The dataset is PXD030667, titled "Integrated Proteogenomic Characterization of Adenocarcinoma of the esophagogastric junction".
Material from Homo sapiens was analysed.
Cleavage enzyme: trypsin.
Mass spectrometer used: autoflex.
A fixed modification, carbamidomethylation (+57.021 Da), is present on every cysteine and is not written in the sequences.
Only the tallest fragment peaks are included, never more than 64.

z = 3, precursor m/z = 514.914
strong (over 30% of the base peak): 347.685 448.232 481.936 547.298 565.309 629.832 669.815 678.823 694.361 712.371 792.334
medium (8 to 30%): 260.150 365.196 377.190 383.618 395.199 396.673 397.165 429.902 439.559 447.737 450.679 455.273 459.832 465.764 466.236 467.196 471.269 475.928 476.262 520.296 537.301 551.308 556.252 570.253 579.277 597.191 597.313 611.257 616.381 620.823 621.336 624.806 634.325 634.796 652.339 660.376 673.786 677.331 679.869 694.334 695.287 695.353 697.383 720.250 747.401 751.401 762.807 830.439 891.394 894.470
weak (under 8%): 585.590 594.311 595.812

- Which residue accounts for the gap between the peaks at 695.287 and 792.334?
  A difference of 97.047 is observed; it matches proline (P), residue mass 97.053.

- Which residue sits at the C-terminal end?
  Arginine, R.

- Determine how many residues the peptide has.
  A total of 15 residues.

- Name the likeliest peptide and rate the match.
  SVAGVHTVPGS[+79.9663]PQAR
Probability: 99%

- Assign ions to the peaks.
  471.27 = y(4), 695.29 = y(6) +GS[+79.9663], 792.33 = y(7) +P, 396.67 = y(7)++, 891.39 = y(8) +V, 678.82 = y(13)++, 652.34 = b(7), 751.40 = b(8) +V, 597.31 = y(6)-H3PO4, 694.36 = y(7)-H3PO4, 347.69 = y(7)-H3PO4++, 894.47 = y(9)-H3PO4, 447.74 = y(9)-H3PO4++, 556.25 = y(10)-H2O++, 594.31 = y(12)-H3PO4++, 634.80 = y(12)-NH3++, 629.83 = y(13)-H3PO4++, 669.82 = y(13)-H2O++, 634.33 = b(7)-H2O, 830.44 = b(9)-H2O

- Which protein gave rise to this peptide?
  Tensin-1 (TNS1, Q9HBL0), residues 1271 to 1285.

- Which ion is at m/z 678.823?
  m/z 678.823 = y(13)++; the last 13 residues (AGVHTVPGSPQAR), charge 2+.